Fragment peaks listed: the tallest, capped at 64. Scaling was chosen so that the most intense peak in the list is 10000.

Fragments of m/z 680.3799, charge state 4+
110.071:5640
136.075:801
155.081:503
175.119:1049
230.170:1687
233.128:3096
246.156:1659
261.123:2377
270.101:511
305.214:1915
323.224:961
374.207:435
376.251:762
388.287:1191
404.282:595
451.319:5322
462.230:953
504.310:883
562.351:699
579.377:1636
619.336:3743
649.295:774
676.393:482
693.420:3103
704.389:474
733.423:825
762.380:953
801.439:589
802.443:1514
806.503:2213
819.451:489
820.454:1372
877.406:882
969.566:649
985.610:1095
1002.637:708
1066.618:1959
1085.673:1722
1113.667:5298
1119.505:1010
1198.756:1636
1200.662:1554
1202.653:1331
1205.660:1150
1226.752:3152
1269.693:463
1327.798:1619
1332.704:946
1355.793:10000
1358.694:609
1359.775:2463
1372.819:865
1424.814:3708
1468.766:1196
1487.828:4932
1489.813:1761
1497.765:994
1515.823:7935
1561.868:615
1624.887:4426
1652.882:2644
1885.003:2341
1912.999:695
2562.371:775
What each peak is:
- y1 +K(tmtpro), 451.319
- y2 +Q, 579.377
- y3 +N, 693.420
- y4 +L, 806.503
- y5 +Y, 969.566
- y6 +P, 1066.618
- b1 +(tmtpro)-V, 404.282
- b6, 985.610
- b7 +Q, 1113.667
- b8 +I, 1226.752
- b9 +E, 1355.793
- b10 +C(cam), 1515.823
- b11 +H, 1652.882
- b13 +PY, 1912.999
- y2-NH3, 562.351
- y3-NH3, 676.393
- a7, 1085.673
- a8, 1198.756
- a9, 1327.798
- a10, 1487.828
- a11, 1624.887
- a13, 1885.003
- internal PY-CO, 233.128
- internal PY, 261.123
- internal PYL, 374.207
- immonium H, 110.071
- immonium Y, 136.075
- tag ion, 305.214
Match: (tmtpro)-VRPITNQIEC(cam)HPYLNQK(tmtpro) (99%)
Molecular formula: C108[13C]14H198N30[15N]4O33S
Precursor error: -1.0 ppm
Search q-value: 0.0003
Residues whose order the peaks leave open: R2-N6

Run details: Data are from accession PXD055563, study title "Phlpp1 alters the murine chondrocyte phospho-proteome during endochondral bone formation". The material is from Mus musculus. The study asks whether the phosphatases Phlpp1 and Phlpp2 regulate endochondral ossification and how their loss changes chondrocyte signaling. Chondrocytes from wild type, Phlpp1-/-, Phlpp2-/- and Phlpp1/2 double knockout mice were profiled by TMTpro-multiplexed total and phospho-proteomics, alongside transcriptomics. The sample: material: chondrocytes; extract: total protein (unenriched); fraction: 11. The sample was digested using trypsin. MS/MS acquired on Orbitrap Fusion Lumos.